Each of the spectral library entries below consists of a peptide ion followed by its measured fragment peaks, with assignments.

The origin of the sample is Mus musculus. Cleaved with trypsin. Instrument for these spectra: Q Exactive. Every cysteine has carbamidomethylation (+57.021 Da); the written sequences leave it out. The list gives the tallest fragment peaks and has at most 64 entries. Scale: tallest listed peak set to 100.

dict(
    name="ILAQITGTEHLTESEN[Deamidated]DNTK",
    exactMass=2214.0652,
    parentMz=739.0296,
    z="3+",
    mzs=np.array([130.087, 136.076, 143.118, 147.113, 183.076, 185.128, 197.128, 199.180, 200.103, 215.139, 227.175, 233.165, 240.098, 248.160, 251.151, 261.160, 298.212, 313.187, 345.176, 358.208, 362.203, 364.224, 376.217, 426.272, 477.231, 489.303, 526.227, 592.259, 618.790, 639.309, 760.327, 788.344, 804.422, 808.334, 829.861, 838.867, 895.408, 937.375, 950.929, 952.491, 959.933, 986.446, 994.952, 995.458, 1038.423, 1051.505, 1151.500, 1181.580, 1216.624, 1288.572, 1676.731]),
    intensities=np.array([6, 8, 3, 8, 6, 4, 4, 100, 38, 5, 58, 17, 3, 25, 4, 7, 6, 18, 4, 4, 14, 4, 4, 14, 12, 6, 5, 5, 5, 19, 5, 19, 5, 26, 6, 45, 25, 13, 20, 5, 5, 7, 32, 50, 43, 13, 25, 5, 6, 17, 6]),
    annotation=["y_1-17", "", "", "y_1", "", "internal LA", "internal IT-18", "a_2", "internal AQ", "internal IT", "b_2", "", "", "y_2", "internal HL", "", "b_3", "internal LAQ", "y_3-17", "", "y_3", "", "", "b_4", "y_4", "", "", "y_5", "", "", "", "y_14^2+", "", "y_7", "y_15-18^2+", "y_15^2+", "y_16^2+", "y_8", "y_17-17^2+", "", "", "y_18-17^2+", "y_18^2+", "y_18^2+ M+1", "y_9", "y_19^2+", "y_10", "", "", "y_11", "y_15"]
)
Assignment confidence: confident

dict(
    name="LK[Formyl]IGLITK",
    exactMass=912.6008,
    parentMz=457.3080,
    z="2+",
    mzs=np.array([131.118, 147.113, 159.092, 175.119, 197.129, 199.181, 201.125, 227.176, 242.187, 248.161, 270.181, 284.197, 300.172, 327.204, 361.244, 369.286, 385.245, 390.209, 440.287, 459.278, 531.349, 576.289, 644.435, 689.374, 800.523, 802.455]),
    intensities=np.array([27, 11, 6, 8, 6, 54, 7, 15, 9, 61, 79, 46, 8, 13, 9, 10, 11, 14, 27, 11, 58, 59, 100, 85, 51, 10]),
    annotation=["", "y_1", "", "", "", "internal LI-28", "", "internal LI", "a_2", "y_2", "b_2", "internal IGL", "", "internal K[Formyl]IG", "y_3", "", "internal GLIT", "", "b_4", "", "y_5", "", "y_6", "", "y_7", ""]
)
Assignment confidence: fairly confident

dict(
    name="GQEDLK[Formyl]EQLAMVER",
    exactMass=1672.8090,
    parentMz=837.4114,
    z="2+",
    mzs=np.array([169.061, 175.119, 186.087, 201.123, 245.076, 270.180, 287.135, 298.103, 304.161, 309.119, 403.230, 413.130, 422.203, 440.214, 534.272, 543.242, 605.307, 718.390, 846.450, 907.402, 975.491, 1008.453, 1020.497, 1021.506, 1131.585, 1171.521, 1244.665, 1359.692, 1488.740]),
    intensities=np.array([31, 30, 32, 5, 5, 5, 5, 6, 22, 7, 26, 10, 5, 11, 40, 7, 55, 31, 54, 7, 100, 7, 28, 33, 90, 20, 26, 27, 38]),
    annotation=["b_2-17", "y_1", "b_2", "", "internal ED", "internal LK[Formyl]", "a_3", "b_3-17", "y_2", "", "y_3", "b_4-17", "", "", "y_4", "b_5", "y_5", "y_6", "y_7", "", "y_8", "", "", "", "y_9", "", "y_10", "y_11", "y_12"]
)
Assignment confidence: fairly confident